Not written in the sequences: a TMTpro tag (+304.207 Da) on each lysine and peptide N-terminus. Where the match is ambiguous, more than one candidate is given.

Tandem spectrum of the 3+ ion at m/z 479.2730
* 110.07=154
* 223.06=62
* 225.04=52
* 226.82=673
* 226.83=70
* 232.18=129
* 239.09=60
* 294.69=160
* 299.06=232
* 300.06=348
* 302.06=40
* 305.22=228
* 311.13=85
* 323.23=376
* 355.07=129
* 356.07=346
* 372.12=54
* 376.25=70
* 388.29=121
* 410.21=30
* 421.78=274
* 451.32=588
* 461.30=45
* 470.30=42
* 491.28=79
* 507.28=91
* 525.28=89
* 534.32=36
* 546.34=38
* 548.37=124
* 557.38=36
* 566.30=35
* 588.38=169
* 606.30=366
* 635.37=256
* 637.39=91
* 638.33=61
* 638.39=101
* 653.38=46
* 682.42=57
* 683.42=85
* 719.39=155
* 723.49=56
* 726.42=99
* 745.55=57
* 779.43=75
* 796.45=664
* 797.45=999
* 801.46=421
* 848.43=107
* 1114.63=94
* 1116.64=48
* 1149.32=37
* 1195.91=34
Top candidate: ADDLEHK (99%)
Chemical formula: C50[13C]14H104N12[15N]4O20
Error: +0.5 ppm
Cleavages seen: 6 of 6
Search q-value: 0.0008
Residues the ladder does not order: none
Peak labels: 451.32 (y1), 606.30 (b3), 305.22 (intact tag), 588.38 (y2), 294.69 (y2++), 719.39 (b4), 110.07 (imm. H), 848.43 (b5), 491.28 (b2), 376.25 (b1)

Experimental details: Protein digestion was performed with trypsin. Measured on Orbitrap Fusion Lumos.